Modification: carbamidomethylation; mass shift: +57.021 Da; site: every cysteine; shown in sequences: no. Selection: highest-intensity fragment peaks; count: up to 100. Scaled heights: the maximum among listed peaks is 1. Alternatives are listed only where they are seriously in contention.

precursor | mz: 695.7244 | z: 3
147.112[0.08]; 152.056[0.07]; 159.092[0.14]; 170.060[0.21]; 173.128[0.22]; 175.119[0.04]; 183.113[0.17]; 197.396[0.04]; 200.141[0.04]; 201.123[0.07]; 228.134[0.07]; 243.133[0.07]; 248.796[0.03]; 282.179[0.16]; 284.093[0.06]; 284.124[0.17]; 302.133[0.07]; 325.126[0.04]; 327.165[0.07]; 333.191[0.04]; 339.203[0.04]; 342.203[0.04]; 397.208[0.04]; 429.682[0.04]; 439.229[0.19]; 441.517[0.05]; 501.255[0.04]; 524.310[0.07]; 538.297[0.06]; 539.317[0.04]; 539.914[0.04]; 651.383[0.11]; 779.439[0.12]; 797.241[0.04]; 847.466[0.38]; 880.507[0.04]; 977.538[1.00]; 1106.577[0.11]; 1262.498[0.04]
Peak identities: 175.119 [y1 +R], 439.229 [y3 +YT], 538.297 [y4 +V], 651.383 [y5 +L], 779.439 [y6 +Q], 977.538 [y8 +PT], 1106.577 [y9 +E], 201.123 [b2 +VT], 183.113 [b2-H2O], 282.179 [b3-H2O], 524.310 [b5-H2O], 173.128 [a2], 243.133 [int. LE], 327.165 [int. PTQ], 339.203 [int. GPAI], 342.203 [int. VLE], 539.317 [int. PTQLV]
What it could be:
1. VTVLEVGPAIEPTQLVYTR	good
Mods: none | Explained intensity: 59% | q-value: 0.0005 | Species: Caenorhabditis elegans | Observed mass: 2084.151 Da

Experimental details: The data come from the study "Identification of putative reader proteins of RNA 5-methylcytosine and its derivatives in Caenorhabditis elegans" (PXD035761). Organism of origin: Caenorhabditis elegans. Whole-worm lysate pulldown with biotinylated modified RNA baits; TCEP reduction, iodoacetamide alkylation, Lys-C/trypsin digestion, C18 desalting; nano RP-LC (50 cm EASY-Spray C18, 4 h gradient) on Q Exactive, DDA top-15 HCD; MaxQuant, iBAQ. Sample conditions: material: whole worm lysate, RNA bait pulldown; time: gravid adult; medium: NGM plates with E. coli HB101. Enzyme: trypsin. Instrument for these spectra: Q Exactive. Where isotope peaks gave a fragment's charge, it was converted to its singly charged m/z.